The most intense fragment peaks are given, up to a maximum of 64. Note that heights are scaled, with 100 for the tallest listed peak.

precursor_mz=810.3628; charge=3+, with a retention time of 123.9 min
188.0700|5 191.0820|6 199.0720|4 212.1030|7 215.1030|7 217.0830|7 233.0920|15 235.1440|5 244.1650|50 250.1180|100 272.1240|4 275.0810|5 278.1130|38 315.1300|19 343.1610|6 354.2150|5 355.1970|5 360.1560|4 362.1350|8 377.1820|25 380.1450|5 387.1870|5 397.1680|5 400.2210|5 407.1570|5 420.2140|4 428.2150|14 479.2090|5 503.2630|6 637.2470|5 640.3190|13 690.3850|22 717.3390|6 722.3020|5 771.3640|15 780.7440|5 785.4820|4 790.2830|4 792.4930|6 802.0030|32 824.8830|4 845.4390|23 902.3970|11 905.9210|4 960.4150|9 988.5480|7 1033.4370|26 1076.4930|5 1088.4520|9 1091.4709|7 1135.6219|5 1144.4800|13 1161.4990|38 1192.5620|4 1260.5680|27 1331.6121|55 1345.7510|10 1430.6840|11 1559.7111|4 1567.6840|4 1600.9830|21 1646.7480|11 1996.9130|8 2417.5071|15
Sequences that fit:
1. NYVDQYSEVAVQMMMHMQPK, 0.99
Modified residues: none
Calculated mass: 2428.0684 Da
Precursor error: -0.7 ppm
Explained intensity: 62%
From protein: Prosaposin (Psap, P10960)
Residues: 242-261
Organism: Rattus norvegicus
Annotation: 199.0720 SE-H2O internal, 215.1030 VD internal, 217.0830 SE internal, 244.1650 y2, 250.1180 a2, 278.1130 b2, 343.1610 VDQ internal, 354.2150 y3-H2O, 355.1970 y3-NH3, 360.1560 b3-NH3, 362.1350 YSE-H2O internal, 377.1820 b3, 380.1450 YSE internal, 387.1870 SEVA internal, 407.1570 DQY internal, 479.2090 YSEV internal, 503.2630 y4, 640.3190 y5, 771.3640 y6, 902.3970 y7, 1033.4370 y8, 1076.4930 y18++, 1144.4800 y9-NH3, 1161.4990 y9, 1260.5680 y10, 1331.6121 y11, 1430.6840 y12, 1559.7111 y13, 1646.7480 y14

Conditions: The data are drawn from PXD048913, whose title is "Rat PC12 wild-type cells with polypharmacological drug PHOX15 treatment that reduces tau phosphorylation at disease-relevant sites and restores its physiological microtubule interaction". The sample is from Rattus norvegicus. Enzymatic digestion was performed using trypsin. MS/MS acquired on Q Exactive.